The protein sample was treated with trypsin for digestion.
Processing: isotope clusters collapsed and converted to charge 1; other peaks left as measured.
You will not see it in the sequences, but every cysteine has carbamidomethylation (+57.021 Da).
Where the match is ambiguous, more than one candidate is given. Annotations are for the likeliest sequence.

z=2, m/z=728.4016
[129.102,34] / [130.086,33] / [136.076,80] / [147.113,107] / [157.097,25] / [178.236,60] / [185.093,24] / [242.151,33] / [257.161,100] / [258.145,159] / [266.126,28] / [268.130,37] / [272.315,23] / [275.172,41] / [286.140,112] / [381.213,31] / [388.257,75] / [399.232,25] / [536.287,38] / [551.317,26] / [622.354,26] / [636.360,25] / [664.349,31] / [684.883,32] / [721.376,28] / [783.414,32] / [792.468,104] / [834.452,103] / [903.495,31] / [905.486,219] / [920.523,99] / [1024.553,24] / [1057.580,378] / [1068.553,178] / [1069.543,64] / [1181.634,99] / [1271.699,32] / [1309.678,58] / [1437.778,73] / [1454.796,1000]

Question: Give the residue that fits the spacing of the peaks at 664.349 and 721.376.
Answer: Peak-to-peak difference 57.027; matches glycine (G), residue mass 57.021.

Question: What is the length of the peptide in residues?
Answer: Number of residues: 13.

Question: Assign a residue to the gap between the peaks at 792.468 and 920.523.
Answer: A gap of 128.055 fits glutamine (Q), residue mass 128.059.

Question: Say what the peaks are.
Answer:
1057.58,y9
905.49,b9
1068.55,b10
258.15,a3
286.14,b3
147.11,y1
792.47,y7
834.45,b8
257.16,y2-H2O
920.52,y8
1181.63,b11
136.08,imm. Y
388.26,y3
1309.68,b12
275.17,y2
536.29,b5
268.13,b3-H2O
129.10,y1-H2O
130.09,y1-NH3
242.15,internal LQ
1271.70,y11
684.88,y12++
381.21,b4-H2O
903.50,y8-NH3
664.35,b6
266.13,internal HQ
721.38,b7
622.35,y5
551.32,y4
157.10,a2
636.36,y11++
185.09,b2

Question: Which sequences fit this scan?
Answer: SPTLHQGIAYLQK - near certain, 99%

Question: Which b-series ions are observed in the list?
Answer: b2, b3, b5, b6, b7, b8, b9, b10, b11 and b12.

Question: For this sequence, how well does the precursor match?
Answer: Taking 728.4014 as the calculated m/z, the error equals +0.3 ppm.